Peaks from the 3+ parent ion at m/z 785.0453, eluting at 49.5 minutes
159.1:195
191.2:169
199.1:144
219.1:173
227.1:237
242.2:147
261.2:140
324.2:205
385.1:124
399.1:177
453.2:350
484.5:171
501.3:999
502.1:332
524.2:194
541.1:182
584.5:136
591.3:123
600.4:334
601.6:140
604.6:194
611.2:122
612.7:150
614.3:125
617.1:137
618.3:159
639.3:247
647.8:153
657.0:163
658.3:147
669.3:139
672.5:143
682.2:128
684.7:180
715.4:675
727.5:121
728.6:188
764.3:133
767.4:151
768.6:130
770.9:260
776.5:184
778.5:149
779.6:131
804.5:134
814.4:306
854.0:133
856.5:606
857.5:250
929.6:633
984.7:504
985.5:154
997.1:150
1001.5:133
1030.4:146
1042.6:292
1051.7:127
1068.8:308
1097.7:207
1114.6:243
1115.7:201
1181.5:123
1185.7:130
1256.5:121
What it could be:
1. [Gln->pyro-Glu]-QDPEWQTM[Oxidation]VAALQAGQVPTQR [99%]
Modified residues: cyclisation to pyroglutamate on the N-terminus and oxidation on M8 | Taxon: Ruminiclostridium cellulolyticum
Fragment matches: 159.1 is imm(W), 199.1 is a2, 227.1 is b2, 324.2 is b3, 453.2 is b4, 501.3 is y4, 502.1 is y4 M+1, 584.5 is b10-H2O(2+), 600.4 is y5, 601.6 is y5 M+1, 639.3 is b5, 767.4 is b6, 804.5 is b15-H2O(2+), 856.5 is y8, 857.5 is y8 M+1, 984.7 is y9, 985.5 is y9 M+1, 1097.7 is y10, 1114.6 is b9, 1115.7 is b9 M+1, 1185.7 is b10, 1256.5 is b11

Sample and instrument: The sample: organism: Ruminiclostridium cellulolyticum + Desulfovibrio vulgaris + Methanospirillum hungatei + Methanosaeta concilii; strain: H10 + Hildenborough + JF-1 + GP6; material: cells (quad-culture cell pellet); medium: modified VM medium with 10 g/L cellulose. Protease for the digest: trypsin. The fragmentation method was HCD, and the measurements were made on LTQ Orbitrap Elite. Fragment m/z values are accurate only to about 0.5.